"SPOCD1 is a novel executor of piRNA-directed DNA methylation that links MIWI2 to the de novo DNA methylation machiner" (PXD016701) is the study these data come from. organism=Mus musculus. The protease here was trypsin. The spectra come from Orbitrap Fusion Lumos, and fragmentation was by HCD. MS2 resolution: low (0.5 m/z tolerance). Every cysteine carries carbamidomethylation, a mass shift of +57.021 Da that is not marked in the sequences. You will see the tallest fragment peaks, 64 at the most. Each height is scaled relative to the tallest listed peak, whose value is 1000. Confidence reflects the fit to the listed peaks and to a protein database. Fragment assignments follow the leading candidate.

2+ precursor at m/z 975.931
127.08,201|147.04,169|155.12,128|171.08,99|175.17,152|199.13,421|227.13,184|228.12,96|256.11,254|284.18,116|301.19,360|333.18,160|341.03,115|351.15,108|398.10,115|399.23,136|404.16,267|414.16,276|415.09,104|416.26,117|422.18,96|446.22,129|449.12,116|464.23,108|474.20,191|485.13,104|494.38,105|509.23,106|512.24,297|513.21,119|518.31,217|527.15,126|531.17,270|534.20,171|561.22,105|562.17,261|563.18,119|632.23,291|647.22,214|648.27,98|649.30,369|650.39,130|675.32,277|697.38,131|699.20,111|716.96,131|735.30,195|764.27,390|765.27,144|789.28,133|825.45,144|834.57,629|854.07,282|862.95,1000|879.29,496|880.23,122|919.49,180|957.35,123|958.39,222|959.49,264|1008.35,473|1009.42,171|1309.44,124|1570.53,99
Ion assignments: 175.17 = y1+ | 333.18 = y3+ | 404.16 = y4+ | 518.31 = y5+ | 649.30 = y6+ | 764.27 = y7+ | 879.29 = y8+ | 1008.35 = y9+ | 1309.44 = y12+ | 735.30 = y13++ | 1570.53 = y14+ | 834.57 = y15++ | 862.95 = y16++ | 919.49 = y17++ | 227.13 = b2+ | 284.18 = b3+ | 632.23 = y6-NH3+ | 825.45 = y15-H2O++ | 464.23 = b5-H2O+ | 199.13 = a2+ | 256.11 = a3+ | 650.39 = y6+ isotope | 765.27 = y7+ isotope | 880.23 = y8+ isotope | 1009.42 = y9+ isotope
Match: LIGPTCDSVEDDMNASAR (0.99)
Modifications: only the fixed ones; Elemental formula: C77H127N23O32S2; Calculated mass: 1949.8459 Da; Share of listed intensity explained: 52%; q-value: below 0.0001; Measured neutral mass: 1949.847 Da; Order not fixed by the main ion series: D7-V9, S16-A17